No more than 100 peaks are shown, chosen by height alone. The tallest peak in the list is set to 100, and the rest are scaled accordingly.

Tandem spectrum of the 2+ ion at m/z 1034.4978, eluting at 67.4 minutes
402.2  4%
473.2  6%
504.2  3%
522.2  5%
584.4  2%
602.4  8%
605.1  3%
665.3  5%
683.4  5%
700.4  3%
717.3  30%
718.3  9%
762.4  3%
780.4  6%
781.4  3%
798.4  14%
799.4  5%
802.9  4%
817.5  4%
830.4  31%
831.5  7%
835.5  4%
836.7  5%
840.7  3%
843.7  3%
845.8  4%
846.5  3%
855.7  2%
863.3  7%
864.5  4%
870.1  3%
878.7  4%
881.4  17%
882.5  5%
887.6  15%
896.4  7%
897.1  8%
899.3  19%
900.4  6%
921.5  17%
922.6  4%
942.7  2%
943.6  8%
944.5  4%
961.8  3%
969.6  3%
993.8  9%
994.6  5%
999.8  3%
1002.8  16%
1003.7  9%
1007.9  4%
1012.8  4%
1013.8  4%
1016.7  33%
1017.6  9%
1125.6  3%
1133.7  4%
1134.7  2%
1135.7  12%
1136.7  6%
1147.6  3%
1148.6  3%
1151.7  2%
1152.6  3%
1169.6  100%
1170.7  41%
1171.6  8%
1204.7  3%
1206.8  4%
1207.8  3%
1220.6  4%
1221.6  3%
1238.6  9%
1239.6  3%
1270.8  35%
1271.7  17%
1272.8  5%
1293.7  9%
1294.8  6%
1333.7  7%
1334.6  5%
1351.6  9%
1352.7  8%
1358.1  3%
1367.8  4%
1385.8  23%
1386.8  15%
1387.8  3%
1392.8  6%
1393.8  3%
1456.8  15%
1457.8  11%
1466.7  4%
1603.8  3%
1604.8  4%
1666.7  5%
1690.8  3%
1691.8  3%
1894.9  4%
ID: LYTSM(+15.99)ADTPEIIDEALNR
ID confidence: 99%
Alternative assignments: none
Modifications: oxidation on M5; Theoretical neutral mass: 2066.9830 Da; Intensity explained: 65%; Cleavages seen: 13 of 17; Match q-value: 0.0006; From protein: Glutamate-1-semialdehyde 2,1-aminomutase (SAMN02745229_03353, A0A1M6CLG4); Measured neutral mass: 2066.981 Da
Peak assignments: 402.2 y3, 473.2 y4, 602.4 y5, 717.3 y6, 830.4 y7, 943.6 y8, 1169.6 y10, 1270.8 y11, 1385.8 y12, 1456.8 y13, 1603.8 y14, 1690.8 y15, 896.4 y16^2+, 683.4 b6, 798.4 b7, 899.3 b8, 1125.6 b10, 1238.6 b11, 1351.6 b12, 1466.7 b13, 700.4 y6-NH3, 1152.6 y10-NH3, 1367.8 y12-H2O, 887.6 y16-H2O^2+, 665.3 b6-H2O, 780.4 b7-H2O, 881.4 b8-H2O, 1220.6 b11-H2O, 1333.7 b12-H2O, 718.3 y6 13C, 781.4 b7-H2O 13C, 799.4 b7 13C, 831.5 y7 13C, 882.5 b8-H2O 13C, 900.4 b8 13C, 944.5 y8 13C, 1170.7 y10 13C, 1221.6 b11-H2O 13C, 1239.6 b11 13C, 1271.7 y11 13C, 1334.6 b12-H2O 13C, 1352.7 b12 13C, 1386.8 y12 13C, 1457.8 y13 13C, 1691.8 y15 13C

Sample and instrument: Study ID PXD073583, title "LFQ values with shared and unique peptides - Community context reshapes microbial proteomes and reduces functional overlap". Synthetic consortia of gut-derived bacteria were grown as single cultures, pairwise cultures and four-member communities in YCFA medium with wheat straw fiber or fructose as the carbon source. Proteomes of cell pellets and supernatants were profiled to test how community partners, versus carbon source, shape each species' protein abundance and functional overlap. Enzymatic digestion was performed using trypsin. The method of fragmentation was CID. Low-resolution MS/MS; allow 0.5 m/z on fragment masses.